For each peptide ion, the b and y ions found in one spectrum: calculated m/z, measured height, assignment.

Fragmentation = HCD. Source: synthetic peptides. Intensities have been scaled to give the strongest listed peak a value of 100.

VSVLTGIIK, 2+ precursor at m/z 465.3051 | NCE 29
• 147.113(6) = y1
• 187.108(52) = b2
• 260.197(14) = y2
• 286.176(7) = b3
• 372.255(5) = y7++
• 373.281(3) = y3
• 399.260(1) = b4
• 430.302(14) = y4
• 531.350(52) = y5
• 644.434(90) = y6
• 743.503(88) = y7
• 830.535(100) = y8

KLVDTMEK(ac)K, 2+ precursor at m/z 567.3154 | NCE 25
• 147.113(23) = y1
• 242.186(19) = b2
• 317.218(25) = y2
• 341.255(18) = b3
• 446.261(5) = y3
• 456.282(18) = b4
• 577.301(5) = y4
• 678.349(34) = y5
• 688.370(5) = b6
• 793.376(41) = y6
• 817.412(29) = b7
• 892.444(100) = y7
• 987.518(21) = b8
• 1005.529(65) = y8

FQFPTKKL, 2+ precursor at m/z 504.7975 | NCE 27
• 132.102(4) = y1
• 260.197(11) = y2
• 276.134(100) = b2
• 293.700(2) = y5++
• 367.234(5) = y6++
• 388.292(7) = y3
• 423.203(12) = b3
• 431.263(7) = y7++
• 439.250(4) = b7++
• 489.340(4) = y4
• 586.392(64) = y5
• 733.461(97) = y6
• 861.519(4) = y7
• 877.493(3) = b7

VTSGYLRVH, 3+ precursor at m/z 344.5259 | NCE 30
• 156.077(63) = y1
• 201.123(13) = b2
• 255.145(16) = y2
• 262.669(3) = y4++
• 344.200(14) = y5++
• 345.177(8) = b4
• 372.711(32) = y6++
• 411.246(37) = y3
• 416.227(33) = y7++
• 466.751(7) = y8++
• 524.330(82) = y4
• 687.394(37) = y5
• 744.415(100) = y6
• 831.447(34) = y7

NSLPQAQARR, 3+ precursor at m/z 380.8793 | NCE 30
• 175.119(6) = y1
• 202.082(7) = b2
• 301.180(4) = y5++
• 315.166(3) = b3
• 365.209(9) = y6++
• 413.736(100) = y7++
• 470.278(13) = y8++
• 513.794(10) = y9++
• 530.316(1) = y4
• 601.353(3) = y5
• 729.411(1) = y6

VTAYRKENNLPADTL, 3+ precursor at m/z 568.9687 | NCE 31
• 132.102(59) = y1
• 201.123(15) = b2
• 233.150(31) = y2
• 272.160(2) = b3
• 516.266(8) = y5
• 538.778(3) = b9++
• 591.325(3) = b5
• 595.320(25) = b10++
• 643.846(6) = b11++
• 679.365(25) = b12++
• 736.878(100) = b13++
• 752.891(3) = y13++
• 787.402(23) = b14++
• 803.415(2) = y14++
• 848.462(2) = b7
• 1076.548(2) = b9
• 1189.632(15) = b10